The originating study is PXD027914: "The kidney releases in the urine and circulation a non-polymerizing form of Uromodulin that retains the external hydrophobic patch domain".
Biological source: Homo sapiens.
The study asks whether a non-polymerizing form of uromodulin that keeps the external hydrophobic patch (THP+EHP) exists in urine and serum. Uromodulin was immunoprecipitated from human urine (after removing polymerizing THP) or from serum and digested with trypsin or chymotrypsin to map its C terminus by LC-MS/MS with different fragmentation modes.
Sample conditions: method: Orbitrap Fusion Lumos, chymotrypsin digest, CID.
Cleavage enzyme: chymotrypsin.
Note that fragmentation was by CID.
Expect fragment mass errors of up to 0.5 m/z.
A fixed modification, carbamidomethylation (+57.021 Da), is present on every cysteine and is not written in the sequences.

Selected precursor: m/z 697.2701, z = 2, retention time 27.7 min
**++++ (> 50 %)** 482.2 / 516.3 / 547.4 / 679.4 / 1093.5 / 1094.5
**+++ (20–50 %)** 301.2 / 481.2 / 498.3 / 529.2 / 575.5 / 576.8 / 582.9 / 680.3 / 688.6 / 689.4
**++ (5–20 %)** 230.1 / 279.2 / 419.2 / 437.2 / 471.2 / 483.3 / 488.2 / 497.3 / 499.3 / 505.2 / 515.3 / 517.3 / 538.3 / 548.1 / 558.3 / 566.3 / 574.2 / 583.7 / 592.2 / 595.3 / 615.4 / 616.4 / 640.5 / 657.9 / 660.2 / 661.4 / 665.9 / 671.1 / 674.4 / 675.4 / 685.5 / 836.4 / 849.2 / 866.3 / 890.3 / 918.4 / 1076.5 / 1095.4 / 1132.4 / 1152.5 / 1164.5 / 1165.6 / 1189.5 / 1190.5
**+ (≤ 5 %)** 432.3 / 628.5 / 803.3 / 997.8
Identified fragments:
ion	m/z
y4	505.2
y7	836.4
y9	1093.5
y9²⁺	547.4
y10	1164.5
y10²⁺	582.9
y11²⁺	640.5
b2	230.1
b3	301.2
b5	558.3
b10	1132.4
b11	1189.5
b11²⁺	595.3
y4-NH3	488.2
y9-NH3	1076.5
precursor-H2O²⁺	688.6
b11 13C	1190.5
Sequence: NDAPCDSEKDGW (very strong, 99%)
Modified residues: only the fixed ones; Formula: C56H80N16O24S; Calculated monoisotopic mass: 1392.5252 Da; Precursor error: +0.3 ppm; Share of listed intensity explained: 30%; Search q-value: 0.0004; Neutral mass: 1392.526 Da; Residues whose order the peaks leave open: P4-C5, D6-E8, K9-D10